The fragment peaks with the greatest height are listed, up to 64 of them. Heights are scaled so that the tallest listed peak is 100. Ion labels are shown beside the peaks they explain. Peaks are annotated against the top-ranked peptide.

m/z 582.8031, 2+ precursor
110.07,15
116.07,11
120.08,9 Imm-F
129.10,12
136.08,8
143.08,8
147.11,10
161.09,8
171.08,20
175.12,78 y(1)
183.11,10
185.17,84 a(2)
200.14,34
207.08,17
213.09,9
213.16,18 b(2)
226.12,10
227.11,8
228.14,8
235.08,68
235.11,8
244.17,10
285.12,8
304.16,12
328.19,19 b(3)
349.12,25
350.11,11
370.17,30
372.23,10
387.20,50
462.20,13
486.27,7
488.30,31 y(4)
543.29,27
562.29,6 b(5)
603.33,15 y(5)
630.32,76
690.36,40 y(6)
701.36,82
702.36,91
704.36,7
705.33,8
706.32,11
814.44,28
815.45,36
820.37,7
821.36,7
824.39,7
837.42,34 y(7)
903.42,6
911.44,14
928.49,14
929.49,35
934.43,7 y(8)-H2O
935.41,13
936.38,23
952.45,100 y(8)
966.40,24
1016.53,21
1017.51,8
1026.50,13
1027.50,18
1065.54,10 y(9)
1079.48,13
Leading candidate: VIDFSDGK(+57.02)AR
Confidence: 70%
Other possibilities: none close
Neutral mass: 1163.592 Da

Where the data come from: The biological material was derived from Homo sapiens. The study asks how VSTM2L regulates ferroptosis in prostate cancer cells through VDAC1. Flag-tagged VDAC1 or VSTM2L was immunoprecipitated from overexpressing LNCaP cells and co-precipitated proteins were identified by mass spectrometry. Conditions of this sample: strain: LNCaP; material: cells; health: prostate cancer; genotype: overexpression of Flag-VDAC1; treatment: anti-Flag pull-down of VDAC1; extract: anti-Flag immunoprecipitate, gel bands. Enzyme used for proteolysis: trypsin. Setup: Q Exactive HF, HCD.